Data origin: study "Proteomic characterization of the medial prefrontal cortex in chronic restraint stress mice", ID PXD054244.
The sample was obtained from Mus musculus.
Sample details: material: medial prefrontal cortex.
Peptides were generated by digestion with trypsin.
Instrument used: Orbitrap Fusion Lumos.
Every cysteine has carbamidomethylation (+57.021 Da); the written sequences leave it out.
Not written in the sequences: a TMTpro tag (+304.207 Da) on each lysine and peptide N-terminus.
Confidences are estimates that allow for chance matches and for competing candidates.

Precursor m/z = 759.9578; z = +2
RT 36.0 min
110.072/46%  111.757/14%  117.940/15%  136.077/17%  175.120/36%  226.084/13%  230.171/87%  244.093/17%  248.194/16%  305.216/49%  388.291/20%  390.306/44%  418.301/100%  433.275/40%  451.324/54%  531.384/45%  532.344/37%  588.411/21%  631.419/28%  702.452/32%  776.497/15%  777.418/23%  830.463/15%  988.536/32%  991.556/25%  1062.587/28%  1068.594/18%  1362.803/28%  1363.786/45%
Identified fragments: 136.08 [imm(Y)], 305.22 [cleaved tag], 390.31 [a1], 418.30 [b1], 451.32 [y1], 531.38 [b2], 588.41 [b3], 776.50 [b5], 830.46 [y4], 988.54 [y6], 1068.59 [b7]
Candidates:
1) LIGTSYEK, 99%
Modified residues: only the fixed ones | Chemical formula: C57[13C]14H117N11[15N]4O20 | Mass error: +4.0 ppm | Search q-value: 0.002 | Protein match: TBC1 domain family member 9 (Tbc1d9, Q3UYK3)